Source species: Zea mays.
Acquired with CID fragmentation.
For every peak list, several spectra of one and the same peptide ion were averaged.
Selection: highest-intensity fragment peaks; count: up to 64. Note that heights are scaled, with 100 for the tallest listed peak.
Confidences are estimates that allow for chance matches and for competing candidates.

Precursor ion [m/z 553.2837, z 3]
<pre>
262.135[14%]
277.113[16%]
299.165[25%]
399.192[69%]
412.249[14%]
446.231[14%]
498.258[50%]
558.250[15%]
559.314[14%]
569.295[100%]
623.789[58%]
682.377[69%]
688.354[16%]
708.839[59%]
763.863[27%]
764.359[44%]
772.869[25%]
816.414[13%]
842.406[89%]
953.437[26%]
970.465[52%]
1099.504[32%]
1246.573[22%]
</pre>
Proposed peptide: IQGIFEQC(cam)LAVHDK
Reliability: confident
Modified residues: carbamidomethylation on C8
Chemical formula: C73H116N20O22S
Calculated monoisotopic mass: 1656.8294 Da
Share of listed intensity explained: 98%
Fragment annotation:
- y2, 262.135
- internal FE, 277.113
- b3, 299.165
- y3, 399.192
- b4, 412.249
- internal QGIF, 446.231
- y4, 498.258
- b5, 559.314
- y5, 569.295
- y10++, 623.789
- y6, 682.377
- b6, 688.354
- y12++, 708.839
- y13-H2O++, 763.863
- y13-NH3++, 764.359
- y13++, 772.869
- b7, 816.414
- y7, 842.406
- y8-NH3, 953.437
- y8, 970.465
- y9, 1099.504
- y10, 1246.573